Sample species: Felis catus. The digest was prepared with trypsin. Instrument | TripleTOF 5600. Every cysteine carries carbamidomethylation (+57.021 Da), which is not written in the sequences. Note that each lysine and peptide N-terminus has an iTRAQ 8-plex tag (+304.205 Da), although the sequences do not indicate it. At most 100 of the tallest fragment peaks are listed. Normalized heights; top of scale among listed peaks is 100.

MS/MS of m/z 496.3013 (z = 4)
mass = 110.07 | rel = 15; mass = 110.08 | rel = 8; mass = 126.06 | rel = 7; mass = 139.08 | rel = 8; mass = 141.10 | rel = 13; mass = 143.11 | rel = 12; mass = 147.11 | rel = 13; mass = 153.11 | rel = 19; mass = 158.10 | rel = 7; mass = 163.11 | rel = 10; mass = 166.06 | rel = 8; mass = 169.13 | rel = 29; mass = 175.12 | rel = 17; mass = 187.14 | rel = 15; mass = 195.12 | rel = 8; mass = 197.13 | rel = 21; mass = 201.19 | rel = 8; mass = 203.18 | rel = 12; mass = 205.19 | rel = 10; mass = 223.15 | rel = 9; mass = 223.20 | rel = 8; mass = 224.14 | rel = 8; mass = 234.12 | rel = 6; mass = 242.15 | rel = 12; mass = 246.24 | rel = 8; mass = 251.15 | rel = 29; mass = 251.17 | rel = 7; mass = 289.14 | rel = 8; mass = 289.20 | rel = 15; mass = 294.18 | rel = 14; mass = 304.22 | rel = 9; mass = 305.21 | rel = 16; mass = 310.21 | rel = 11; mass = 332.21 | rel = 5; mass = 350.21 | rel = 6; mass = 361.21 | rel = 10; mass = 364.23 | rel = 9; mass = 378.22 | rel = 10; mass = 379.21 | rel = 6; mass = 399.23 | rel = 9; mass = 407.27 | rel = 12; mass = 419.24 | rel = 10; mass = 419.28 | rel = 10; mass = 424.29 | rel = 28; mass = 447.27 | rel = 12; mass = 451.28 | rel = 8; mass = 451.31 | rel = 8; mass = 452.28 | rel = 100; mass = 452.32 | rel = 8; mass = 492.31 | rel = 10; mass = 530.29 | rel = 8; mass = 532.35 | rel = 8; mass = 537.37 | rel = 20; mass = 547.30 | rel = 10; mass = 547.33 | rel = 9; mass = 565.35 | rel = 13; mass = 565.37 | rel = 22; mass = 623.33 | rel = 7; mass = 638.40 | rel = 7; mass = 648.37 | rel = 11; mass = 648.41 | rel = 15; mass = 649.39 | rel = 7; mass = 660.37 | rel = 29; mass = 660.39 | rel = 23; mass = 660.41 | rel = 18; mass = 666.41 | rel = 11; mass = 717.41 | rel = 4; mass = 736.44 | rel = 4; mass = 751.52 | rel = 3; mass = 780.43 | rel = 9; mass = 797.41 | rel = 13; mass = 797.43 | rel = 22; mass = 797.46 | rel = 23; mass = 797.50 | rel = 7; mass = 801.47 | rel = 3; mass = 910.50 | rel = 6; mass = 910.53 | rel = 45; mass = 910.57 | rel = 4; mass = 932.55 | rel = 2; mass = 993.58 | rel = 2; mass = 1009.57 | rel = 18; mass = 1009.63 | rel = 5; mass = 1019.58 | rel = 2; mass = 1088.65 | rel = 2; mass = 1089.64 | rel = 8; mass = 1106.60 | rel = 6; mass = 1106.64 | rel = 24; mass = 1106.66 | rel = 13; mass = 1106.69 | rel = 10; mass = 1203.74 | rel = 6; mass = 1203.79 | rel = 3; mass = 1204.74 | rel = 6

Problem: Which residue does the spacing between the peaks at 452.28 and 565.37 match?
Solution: The spacing comes out at 113.09. That corresponds to leucine or isoleucine (L/I), residue mass 113.08.

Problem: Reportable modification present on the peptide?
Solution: None.

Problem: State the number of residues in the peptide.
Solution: Peptide length = 14 residues.

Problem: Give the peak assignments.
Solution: 175.12 y1, 419.24 y3, 547.30 y4, 660.39 y5, 797.43 y6, 399.23 y6^2, 910.53 y7, 1106.64 y9, 452.28 b1, 565.37 b2, 666.41 b3, 289.14 y2-17, 530.29 y4-17, 1089.64 y9-17, 648.41 b3-18, 424.29 a1, 537.37 a2, 294.18 internal PPV, 310.21 internal PVL, 364.23 internal LHL, 407.27 internal LPPV, 447.27 internal PVLH, 110.07 immonium H, 305.21 intact tag

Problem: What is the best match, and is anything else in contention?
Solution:
1) FLTLPPVLHLQLMR	confident, 99%

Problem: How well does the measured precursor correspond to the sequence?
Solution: The expected m/z is 496.3036, making the error -4.7 ppm.

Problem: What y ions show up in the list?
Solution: y1, y3, y4, y5, y6, y7 and y9.

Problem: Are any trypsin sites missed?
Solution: No site was missed.

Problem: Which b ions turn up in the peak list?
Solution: b1, b2 and b3.